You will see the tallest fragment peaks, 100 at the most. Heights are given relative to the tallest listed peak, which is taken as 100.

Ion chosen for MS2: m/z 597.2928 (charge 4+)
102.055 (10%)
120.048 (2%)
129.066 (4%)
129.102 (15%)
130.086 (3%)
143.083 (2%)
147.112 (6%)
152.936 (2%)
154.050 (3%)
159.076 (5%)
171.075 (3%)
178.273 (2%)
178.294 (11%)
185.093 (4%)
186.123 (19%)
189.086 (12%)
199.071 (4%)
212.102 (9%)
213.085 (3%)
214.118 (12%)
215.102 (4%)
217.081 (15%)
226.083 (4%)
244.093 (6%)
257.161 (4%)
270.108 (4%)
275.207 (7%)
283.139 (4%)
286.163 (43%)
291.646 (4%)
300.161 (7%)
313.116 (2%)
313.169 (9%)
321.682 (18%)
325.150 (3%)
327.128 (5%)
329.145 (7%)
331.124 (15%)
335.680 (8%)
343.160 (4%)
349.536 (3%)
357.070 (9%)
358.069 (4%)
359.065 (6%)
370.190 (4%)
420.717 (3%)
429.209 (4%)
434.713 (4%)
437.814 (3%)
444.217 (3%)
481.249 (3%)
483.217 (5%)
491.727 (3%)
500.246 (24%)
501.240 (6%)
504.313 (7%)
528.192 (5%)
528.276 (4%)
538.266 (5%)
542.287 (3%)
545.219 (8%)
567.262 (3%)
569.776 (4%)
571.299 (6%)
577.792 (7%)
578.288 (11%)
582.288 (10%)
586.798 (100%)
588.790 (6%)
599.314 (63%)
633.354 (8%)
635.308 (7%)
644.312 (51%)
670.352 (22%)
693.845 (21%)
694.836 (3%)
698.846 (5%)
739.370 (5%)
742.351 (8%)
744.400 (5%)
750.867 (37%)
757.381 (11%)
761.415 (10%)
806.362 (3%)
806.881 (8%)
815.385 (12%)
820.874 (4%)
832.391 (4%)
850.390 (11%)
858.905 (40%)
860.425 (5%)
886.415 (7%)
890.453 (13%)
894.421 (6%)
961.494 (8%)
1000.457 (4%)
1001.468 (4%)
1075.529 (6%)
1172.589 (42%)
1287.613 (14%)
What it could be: {"AGKENVASENVDPNAEQETQKK": "almost certain"}
Formula: C97H160N30O40 | Theoretical neutral mass: 2385.1408 Da | Explained intensity: 80% | Bonds covered: 18 of 21 | Stretches of unproven order: A1-G2, E4-N5, T19-Q20
Marked peaks:
- immonium E, 102.055
- b2, 129.066
- y1-H2O, 129.102
- y1-NH3, 130.086
- y1, 147.112
- internal AS, 159.076
- b4-NH3^2, 185.093
- internal GK, 186.123
- internal SE-CO, 189.086
- internal SE-H2O, 199.071
- internal PN, 212.102
- internal DP, 213.085
- internal NV, 214.118
- internal VD, 215.102
- internal SE, 217.081
- internal EN-H2O, 226.083
- internal EN, 244.093
- b3, 257.161
- y2, 275.207
- internal PNA, 283.139
- b6-NH3^2, 291.646
- b6^2, 300.161
- internal SEN-H2O, 313.116
- internal ENV-H2O, 325.150
- internal DPN, 327.128
- internal NVD, 329.145
- internal SEN, 331.124
- b7^2, 335.680
- internal ENV, 343.160
- b8-H2O^2, 370.190
- internal GKEN, 429.209
- b9-H2O^2, 434.713
- y8^2, 481.249
- b5-NH3, 483.217
- b10-H2O^2, 491.727
- b5, 500.246
- y4, 504.313
- y9^2, 538.266
- y10-H2O^2, 577.792
- y10-NH3^2, 578.288
- b6-NH3, 582.288
- y10^2, 586.798
- b6, 599.314
- y5, 633.354
- y11-H2O^2, 635.308
- y11^2, 644.312
- b7, 670.352
- y12^2, 693.845
- b8-H2O, 739.370
- y13-NH3^2, 742.351
- y13^2, 750.867
- b8, 757.381
- y6, 761.415
- y14-NH3^2, 806.881
- y14^2, 815.385
- y15-NH3^2, 850.390
- y15^2, 858.905
- b9, 886.415
- y7, 890.453
- y16^2, 894.421
- y8, 961.494
- b10, 1000.457
- b10 13C, 1001.468
- y9, 1075.529
- y10, 1172.589
- y11, 1287.613

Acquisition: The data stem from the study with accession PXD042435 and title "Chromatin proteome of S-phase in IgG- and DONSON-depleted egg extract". The sample was prepared from Xenopus laevis. Experimental condition: material: egg extract replicating chromatin; fraction: band 09. Digested with trypsin. Data acquired on Orbitrap Fusion Lumos.